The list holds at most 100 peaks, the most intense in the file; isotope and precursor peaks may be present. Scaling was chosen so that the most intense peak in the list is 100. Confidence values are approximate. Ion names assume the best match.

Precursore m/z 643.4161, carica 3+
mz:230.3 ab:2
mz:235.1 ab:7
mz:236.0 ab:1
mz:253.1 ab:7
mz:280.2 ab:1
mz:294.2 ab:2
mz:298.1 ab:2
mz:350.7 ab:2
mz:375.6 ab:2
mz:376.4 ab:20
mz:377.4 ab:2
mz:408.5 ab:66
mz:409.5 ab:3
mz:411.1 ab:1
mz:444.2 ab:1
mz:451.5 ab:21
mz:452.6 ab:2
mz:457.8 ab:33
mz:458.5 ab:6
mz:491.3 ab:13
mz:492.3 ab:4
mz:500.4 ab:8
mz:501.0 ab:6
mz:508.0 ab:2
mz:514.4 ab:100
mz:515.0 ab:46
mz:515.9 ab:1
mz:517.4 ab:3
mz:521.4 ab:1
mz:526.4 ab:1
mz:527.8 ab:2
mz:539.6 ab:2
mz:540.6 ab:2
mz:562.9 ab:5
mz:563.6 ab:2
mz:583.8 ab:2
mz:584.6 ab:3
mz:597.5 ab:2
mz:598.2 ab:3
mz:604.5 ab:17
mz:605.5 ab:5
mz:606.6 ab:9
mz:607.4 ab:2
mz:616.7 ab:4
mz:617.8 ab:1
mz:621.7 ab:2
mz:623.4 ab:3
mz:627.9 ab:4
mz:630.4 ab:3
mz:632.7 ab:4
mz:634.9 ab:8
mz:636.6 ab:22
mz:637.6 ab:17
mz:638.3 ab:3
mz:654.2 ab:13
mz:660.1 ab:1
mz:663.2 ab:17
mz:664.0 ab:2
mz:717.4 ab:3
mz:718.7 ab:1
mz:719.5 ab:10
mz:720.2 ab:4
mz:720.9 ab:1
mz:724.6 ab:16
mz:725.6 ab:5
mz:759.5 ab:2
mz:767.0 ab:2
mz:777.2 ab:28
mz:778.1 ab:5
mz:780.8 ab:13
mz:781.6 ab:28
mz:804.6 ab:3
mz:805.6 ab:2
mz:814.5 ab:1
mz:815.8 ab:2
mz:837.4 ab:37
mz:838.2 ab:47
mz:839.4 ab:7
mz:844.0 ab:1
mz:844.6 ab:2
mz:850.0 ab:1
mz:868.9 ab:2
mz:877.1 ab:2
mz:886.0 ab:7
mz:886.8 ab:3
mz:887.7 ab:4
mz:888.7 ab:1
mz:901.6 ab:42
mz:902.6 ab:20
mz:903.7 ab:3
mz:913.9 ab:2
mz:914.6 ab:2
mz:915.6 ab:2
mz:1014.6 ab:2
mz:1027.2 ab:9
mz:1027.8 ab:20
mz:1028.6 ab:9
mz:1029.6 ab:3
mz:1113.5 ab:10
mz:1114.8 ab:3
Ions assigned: 376.4 is y1 | 491.3 is y2 | 604.5 is y3 | 717.4 is y4 | 804.6 is y5 | 901.6 is y6 | 451.5 is y6^2 | 1014.6 is y7 | 408.5 is b3^2 | 914.6 is b4 | 457.8 is b4^2 | 1027.8 is b5 | 514.4 is b5^2 | 562.9 is b6^2 | 606.6 is b7^2 | 663.2 is b8^2 | 719.5 is b9^2 | 777.2 is b10^2 | 654.2 is b8-H2O^2 | 377.4 is y1 M+1 | 492.3 is y2 M+1 | 605.5 is y3 M+1 | 805.6 is y5 M+1 | 902.6 is y6 M+1 | 1028.6 is b5 M+1
Assignment: (tmt)-K(tmt)IDVIPSIIDK(tmt)
Probability correct: 99%
Modifications: a TMT 6/10/11-plex tag on the N-terminus, a TMT 6/10/11-plex tag on K1 and a TMT 6/10/11-plex tag on K11
Calculated monoisotopic mass: 1927.2326 Da
Error: -3.2 ppm
Intensity explained: 52%
Taxon: Sparus aurata
Stretches of unproven order: K1-D3

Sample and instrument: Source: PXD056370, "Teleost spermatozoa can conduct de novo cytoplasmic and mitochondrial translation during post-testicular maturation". Source species: Sparus aurata. Proteolytic enzyme: trypsin. Fragmentation mode: CID. Expect fragment mass errors of up to 0.5 m/z.